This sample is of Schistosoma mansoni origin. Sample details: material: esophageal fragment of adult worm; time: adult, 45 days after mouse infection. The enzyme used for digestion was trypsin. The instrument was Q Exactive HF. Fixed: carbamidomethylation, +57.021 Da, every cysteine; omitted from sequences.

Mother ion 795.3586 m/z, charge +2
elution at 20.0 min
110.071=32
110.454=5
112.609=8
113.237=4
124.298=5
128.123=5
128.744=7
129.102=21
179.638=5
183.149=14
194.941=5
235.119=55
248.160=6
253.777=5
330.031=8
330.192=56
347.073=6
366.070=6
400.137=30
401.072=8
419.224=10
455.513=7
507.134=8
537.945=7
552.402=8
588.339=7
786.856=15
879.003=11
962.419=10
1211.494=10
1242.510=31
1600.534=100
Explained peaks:
248.160 → y2 +TK
419.224 → y4 +GN
1242.510 → y11
235.119 → b2 +HP
129.102 → y1-H2O
330.192 → b3-H2O
1211.494 → b11-NH3
786.856 → precursor-NH3²⁺
110.071 → imm H
Proposed sequence: HPIGNCQNSYGNTK
Estimated confidence: 0.90
Theoretical neutral mass: 1588.7052 Da; Precursor mass error: -1.6 ppm; Explained intensity: 46%; Cleavages seen: 4 of 13; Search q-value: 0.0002; From protein: UDP-glucose 4-epimerase (G4VEM1); Location: 146-159; Organism: Schistosoma mansoni